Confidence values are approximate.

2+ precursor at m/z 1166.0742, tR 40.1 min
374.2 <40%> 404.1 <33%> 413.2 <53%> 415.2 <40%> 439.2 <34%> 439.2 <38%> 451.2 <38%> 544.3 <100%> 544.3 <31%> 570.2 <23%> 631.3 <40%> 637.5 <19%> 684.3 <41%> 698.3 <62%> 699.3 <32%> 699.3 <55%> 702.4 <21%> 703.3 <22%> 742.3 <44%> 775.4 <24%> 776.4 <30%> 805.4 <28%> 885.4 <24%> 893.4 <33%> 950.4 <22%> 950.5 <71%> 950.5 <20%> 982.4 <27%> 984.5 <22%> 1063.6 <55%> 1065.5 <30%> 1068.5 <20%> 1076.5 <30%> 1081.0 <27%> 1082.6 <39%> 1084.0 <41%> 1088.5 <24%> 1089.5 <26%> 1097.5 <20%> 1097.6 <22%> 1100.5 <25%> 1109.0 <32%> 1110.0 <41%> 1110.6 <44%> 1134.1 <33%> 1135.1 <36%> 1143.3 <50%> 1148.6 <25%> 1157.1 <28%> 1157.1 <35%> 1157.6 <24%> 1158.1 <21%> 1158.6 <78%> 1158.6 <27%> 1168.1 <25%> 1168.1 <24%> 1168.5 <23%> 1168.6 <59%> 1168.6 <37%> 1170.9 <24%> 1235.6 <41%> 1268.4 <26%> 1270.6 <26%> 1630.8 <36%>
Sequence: GLK(gg)MSATFIGNNTAIQEM(ox)FK (confident)
Mods: a diglycine remnant of ubiquitin on K3 and oxidation on M18
Elemental formula: C101H163N27O32S2
Error: -2.6 ppm
Share of listed intensity explained: 28%
Backbone bonds with an ion: 10 of 19
Neutral mass: 2330.134 Da
Residues whose order the peaks leave open: G1-L2, T7-F8, G10-N11, N12-I15, E17-K20
Fragment ions:
y4	570.2
y5	698.3
y9	1097.6
y18^2+	1081.0
b3	413.2
b4	544.3
b5	631.3
b6	702.4
b8	950.5
b9	1063.6
y16-18^2+	885.4
b6-18	684.3
a7	775.4
prec-18^2+	1157.1
y5 13C	699.3

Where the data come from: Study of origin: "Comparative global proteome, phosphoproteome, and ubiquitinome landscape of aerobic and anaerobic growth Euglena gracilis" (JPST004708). Species sampled: Euglena gracilis. Conditions of this sample: strain: NIES-48; material: cells; treatment: anaerobic (sealed, dark, no shaking, 2 days); medium: nitrogen-free modified Cramer-Myers medium pH 3.5; extract: K-epsilon-GG ubiquitin remnant peptide enrichment; method: timsTOF HT, 60 min gradient, DDA. Protease for the digest: trypsin. Fragment m/z values are accurate only to about 0.5.